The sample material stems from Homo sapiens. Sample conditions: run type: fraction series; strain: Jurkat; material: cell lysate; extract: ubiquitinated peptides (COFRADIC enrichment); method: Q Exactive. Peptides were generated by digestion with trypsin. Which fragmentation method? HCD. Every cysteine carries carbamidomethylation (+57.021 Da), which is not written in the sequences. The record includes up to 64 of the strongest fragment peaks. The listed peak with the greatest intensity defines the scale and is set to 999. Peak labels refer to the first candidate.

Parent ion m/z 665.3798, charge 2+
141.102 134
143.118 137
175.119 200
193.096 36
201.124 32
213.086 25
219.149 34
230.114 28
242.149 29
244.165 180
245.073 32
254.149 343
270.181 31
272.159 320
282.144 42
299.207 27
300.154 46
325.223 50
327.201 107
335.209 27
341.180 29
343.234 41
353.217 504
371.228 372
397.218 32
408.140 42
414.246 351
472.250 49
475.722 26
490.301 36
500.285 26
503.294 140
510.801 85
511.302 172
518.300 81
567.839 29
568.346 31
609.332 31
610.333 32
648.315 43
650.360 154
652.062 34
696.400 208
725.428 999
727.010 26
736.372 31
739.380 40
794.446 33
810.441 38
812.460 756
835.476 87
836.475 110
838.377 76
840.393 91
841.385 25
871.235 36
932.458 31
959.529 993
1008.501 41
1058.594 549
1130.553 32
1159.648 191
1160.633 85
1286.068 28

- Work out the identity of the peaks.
  175.119 → y1
414.246 → y4
725.428 → y7
812.460 → y8
959.529 → y9
1058.594 → y10
1159.648 → y11
272.159 → b2
371.228 → b3
518.300 → b4
397.218 → y4-NH3
794.446 → y8-H2O
254.149 → b2-H2O
353.217 → b3-H2O
500.285 → b4-H2O
143.118 → a1
244.165 → a2
343.234 → a3
490.301 → a4
201.124 → int(TV)

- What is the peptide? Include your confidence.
    [Acetyl]-KTVFSPTLPAAR | 85%
  K[Acetyl]TVFSPTLPAAR | 15%
The fragments leave the site open.

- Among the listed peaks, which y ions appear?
  y1, y4, y7, y8, y9, y10 and y11.

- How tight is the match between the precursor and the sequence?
  That is an error of -0.1 ppm, since the calculated m/z is 665.3799.

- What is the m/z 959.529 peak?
  The signal at m/z 959.529 is annotated y9: the last 9 residues (FSPTLPAAR), charge 1+.

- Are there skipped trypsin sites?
  1 missed, following K1.